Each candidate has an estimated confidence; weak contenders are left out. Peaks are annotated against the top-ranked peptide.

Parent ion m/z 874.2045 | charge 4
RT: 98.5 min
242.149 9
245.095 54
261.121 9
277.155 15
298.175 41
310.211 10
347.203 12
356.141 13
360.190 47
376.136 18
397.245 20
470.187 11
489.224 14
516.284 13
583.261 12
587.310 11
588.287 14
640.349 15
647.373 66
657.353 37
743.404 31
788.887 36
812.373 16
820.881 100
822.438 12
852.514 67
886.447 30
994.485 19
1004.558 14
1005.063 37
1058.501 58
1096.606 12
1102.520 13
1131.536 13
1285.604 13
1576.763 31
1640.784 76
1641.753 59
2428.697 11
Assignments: 347.203 [y3 +TAR] | 640.349 [y6 +GHV] | 886.447 [y8 +VM(ox)] | 1058.501 [y10 +GD] | 1640.784 [y15] | 820.881 [y15++] | 852.514 [b8] | 1096.606 [b10 +PM(ox)] | 1576.763 [y15-CH4SO] | 788.887 [y15-CH4SO++] | 812.373 [y15-NH3++] | 298.175 [int. TVP] | 310.211 [int. PVI] | 356.141 [int. PEE] | 376.136 [int. PM(ox)M] | 470.187 [int. PEEN] | 588.287 [int. PM(ox)MLV]
Proposed peptides:
  TAKPVILEPM(ox)MLVTITVPEENLGDVM(ox)GHVTAR - 0.50
  TAKPVILEPMM(ox)LVTITVPEENLGDVM(ox)GHVTAR - 0.05
Positional isomers that this scan does not fully resolve.
Measured neutral mass: 3492.789 Da

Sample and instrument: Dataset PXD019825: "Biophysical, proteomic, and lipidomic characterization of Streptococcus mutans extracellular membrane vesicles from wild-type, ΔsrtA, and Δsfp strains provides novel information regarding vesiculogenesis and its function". Material from Streptococcus mutans serotype C was analysed. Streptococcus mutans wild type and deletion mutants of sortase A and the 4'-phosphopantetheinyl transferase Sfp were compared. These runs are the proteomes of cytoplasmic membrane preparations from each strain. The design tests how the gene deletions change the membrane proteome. Conditions of this sample: material: cytoplasmic membrane; medium: Terleckyj defined medium; genotype: sfp deletion. The protease used was trypsin. Mass spectrometer used: Q Exactive HF.